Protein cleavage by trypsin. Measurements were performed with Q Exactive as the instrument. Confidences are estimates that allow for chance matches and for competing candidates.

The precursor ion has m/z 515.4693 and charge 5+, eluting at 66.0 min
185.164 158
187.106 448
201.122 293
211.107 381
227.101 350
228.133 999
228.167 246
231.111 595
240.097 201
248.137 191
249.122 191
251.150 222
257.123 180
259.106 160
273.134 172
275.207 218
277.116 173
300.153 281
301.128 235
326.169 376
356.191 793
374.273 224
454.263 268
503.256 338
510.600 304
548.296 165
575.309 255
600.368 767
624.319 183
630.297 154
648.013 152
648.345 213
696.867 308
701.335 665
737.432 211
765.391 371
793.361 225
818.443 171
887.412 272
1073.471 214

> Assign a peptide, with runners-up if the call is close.
VQQFEADLLHYVQQHHPEVKK 99%

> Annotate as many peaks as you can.
b(2)-NH3 (211.107), PE internal (227.101), b(2) (228.133), VK internal (228.167), FE-CO internal (249.122), LH internal (251.150), QQ internal (257.123), FE-H2O internal (259.106), HY-CO internal (273.134), y(2) (275.207), FE internal (277.116), ADL internal (300.153), HY internal (301.128), PEV internal (326.169), b(3) (356.191), y(3) (374.273), PEVK internal (454.263), b(4) (503.256), y(12)^3 (510.600), y(13)^3 (548.296), y(5) (600.368), y(16)^3 (648.013), y(16)^3 M+1 (648.345), y(11)^2 (696.867), y(6) (737.432), y(12)^2 (765.391)